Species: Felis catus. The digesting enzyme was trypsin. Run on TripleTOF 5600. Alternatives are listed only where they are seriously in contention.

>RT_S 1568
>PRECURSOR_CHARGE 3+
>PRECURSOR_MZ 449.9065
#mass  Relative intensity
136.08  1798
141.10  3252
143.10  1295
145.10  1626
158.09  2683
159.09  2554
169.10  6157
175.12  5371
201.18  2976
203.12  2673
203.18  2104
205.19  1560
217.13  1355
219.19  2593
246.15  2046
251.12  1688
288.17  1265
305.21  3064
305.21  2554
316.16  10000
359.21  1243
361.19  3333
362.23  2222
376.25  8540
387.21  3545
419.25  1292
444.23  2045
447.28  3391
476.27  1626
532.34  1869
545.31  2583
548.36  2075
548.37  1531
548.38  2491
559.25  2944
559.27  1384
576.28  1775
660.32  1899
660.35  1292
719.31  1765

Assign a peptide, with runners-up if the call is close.
  (itraq8)-LNPGWDGER 0.90

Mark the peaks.
175.12 is y1; 361.19 is y3; 719.31 is y6; 532.34 is b2; 158.09 is y1-NH3; 444.23 is precursor-NH3³⁺; 159.09 is W immonium

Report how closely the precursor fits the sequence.
The error is +6.7 ppm relative to the theoretical m/z of 449.9035.

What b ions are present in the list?
b2.